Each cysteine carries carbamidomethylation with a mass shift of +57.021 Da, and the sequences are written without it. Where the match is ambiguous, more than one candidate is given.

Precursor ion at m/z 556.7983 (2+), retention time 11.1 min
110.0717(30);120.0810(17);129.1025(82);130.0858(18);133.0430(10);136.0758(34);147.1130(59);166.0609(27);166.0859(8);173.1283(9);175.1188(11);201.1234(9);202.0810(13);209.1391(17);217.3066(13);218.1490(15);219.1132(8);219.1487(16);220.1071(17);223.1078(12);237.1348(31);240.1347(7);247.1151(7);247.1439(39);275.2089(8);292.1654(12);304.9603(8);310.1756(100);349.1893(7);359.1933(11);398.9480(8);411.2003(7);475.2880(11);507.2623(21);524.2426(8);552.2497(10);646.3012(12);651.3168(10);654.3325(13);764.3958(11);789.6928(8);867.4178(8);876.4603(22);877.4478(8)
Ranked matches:
1. VHGNSGVLMAK, probability 99%
PTMs: none; Calculated mass: 1111.5808 Da; Mass error: +1.1 ppm; Neutral mass: 1111.582 Da; Residues whose order the peaks leave open: G3-G6
Ion assignments: 110.0717 (immonium H), 129.1025 (y1-H2O), 130.0858 (y1-NH3), 147.1130 (y1), 201.1234 (y2-NH3), 209.1391 (a2), 218.1490 (y2), 237.1348 (b2), 349.1893 (y3), 507.2623 (y10++), 552.2497 (b6), 651.3168 (b7), 764.3958 (b8), 876.4603 (y9)

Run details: In terms of species, the sample is from Anncaliia algerae. Conditions of this sample: material: purified polar tubes from germinated spores; extract: 2.5% SDS extract. Digestion protease: trypsin. The spectra come from Q Exactive HF, and fragmentation was by HCD.